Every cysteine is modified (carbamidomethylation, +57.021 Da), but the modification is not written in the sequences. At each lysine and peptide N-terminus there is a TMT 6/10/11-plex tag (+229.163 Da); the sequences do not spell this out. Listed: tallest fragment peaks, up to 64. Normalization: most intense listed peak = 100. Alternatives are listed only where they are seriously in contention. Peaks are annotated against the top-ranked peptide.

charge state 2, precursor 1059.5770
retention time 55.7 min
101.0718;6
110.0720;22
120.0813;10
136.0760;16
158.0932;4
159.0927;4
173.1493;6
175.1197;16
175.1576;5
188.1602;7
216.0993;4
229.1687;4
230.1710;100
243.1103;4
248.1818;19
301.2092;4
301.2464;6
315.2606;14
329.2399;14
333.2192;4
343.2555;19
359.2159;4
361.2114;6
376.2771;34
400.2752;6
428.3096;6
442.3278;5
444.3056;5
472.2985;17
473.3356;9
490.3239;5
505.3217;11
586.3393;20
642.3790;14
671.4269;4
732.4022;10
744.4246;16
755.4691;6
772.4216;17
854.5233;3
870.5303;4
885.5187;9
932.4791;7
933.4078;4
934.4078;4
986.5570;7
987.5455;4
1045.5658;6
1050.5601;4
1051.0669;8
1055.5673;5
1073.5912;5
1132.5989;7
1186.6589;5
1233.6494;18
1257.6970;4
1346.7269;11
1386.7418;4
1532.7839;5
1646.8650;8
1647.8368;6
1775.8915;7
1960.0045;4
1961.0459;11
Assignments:
101.07 → Q immonium
158.09 → y1-NH3
159.09 → W immonium
175.12 → y1
230.17 → intact tag
315.26 → a1
343.26 → b1
444.31 → a2
472.30 → b2
586.34 → b3
732.40 → y6
744.42 → a4
772.42 → b4
885.52 → b5
932.48 → y8
986.56 → b6
1045.57 → y9
1050.56 → precursor-H2O^2
1051.07 → precursor-NH3^2
1055.57 → b7-H2O
1073.59 → b7
1132.60 → y10
1186.66 → b8
1233.65 → y11
1257.70 → b9
1346.73 → y12
1386.74 → b10
1532.78 → y13
1646.87 → y14
1775.89 → y15
Candidate peptides:
1. LENWITSLAESQLQTR: high, 99%
Elemental formula: C90[13C]4H153N24[15N]O30
Share of listed intensity explained: 57%
Bond coverage: 11 of 15
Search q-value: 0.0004
Organism: Homo sapiens
Stretches of unproven order: S11-T15

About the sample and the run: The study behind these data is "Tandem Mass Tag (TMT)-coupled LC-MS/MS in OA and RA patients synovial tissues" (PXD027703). The sample was taken from Homo sapiens. Sample conditions: run type: fraction series; material: synovial tissue; mixed groups: rheumatoid arthritis pools and osteoarthritis pools; extract: high pH reversed-phase peptide fraction. Digestion protease: trypsin. Data were collected with HCD fragmentation on Q Exactive.